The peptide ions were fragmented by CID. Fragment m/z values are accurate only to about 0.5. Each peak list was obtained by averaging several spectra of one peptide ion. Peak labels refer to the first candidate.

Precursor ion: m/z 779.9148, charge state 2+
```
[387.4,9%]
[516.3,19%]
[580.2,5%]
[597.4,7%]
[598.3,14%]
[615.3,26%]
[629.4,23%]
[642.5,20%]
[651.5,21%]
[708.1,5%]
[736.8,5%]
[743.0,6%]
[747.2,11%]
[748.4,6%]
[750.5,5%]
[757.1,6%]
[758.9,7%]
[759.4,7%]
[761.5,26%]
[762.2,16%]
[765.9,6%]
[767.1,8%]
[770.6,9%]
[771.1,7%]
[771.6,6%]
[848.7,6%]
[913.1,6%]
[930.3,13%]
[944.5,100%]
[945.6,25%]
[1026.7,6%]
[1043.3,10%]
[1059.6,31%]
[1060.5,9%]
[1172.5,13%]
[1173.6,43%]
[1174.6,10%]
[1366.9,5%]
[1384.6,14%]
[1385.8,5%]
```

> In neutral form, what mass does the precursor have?
Neutral mass = 2 × (m/z − 1.00728) = 1557.815 Da.

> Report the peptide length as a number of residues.
Number of residues: 14.

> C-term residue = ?
Arginine, i.e. R.

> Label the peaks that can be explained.
387.4	y3 +LVR
516.3	y4 +E
629.4	y5 +L
944.5	y8 +PAF
1059.6	y9 +D
1173.6	y10 +N
651.5	y11(2+) +Q
708.1	y12(2+) +I
615.3	b6
930.3	b9 +PAF
1172.5	b11 +LE
1384.6	b13 +LV
759.4	y6-17
642.5	y11-18(2+)
597.4	b6-18
598.3	b6-17
771.1	precursor-18(2+)
945.6	y8 13C
1060.5	y9 13C
1174.6	y10 13C

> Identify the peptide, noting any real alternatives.
SGIQNDPAFLELVR (99%)

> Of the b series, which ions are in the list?
b6, b9, b11 and b13.

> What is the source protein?
Uncharacterized protein PB1A10.16, mitochondrial (SPAPB1A10.16, P0CAN9), residues 123 to 136.

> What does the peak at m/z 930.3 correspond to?
The identity of the m/z 930.3 peak is b9: the first 9 residues (SGIQNDPAF), charge 1+.

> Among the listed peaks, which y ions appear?
y3, y4, y5, y8, y9, y10, y11 and y12.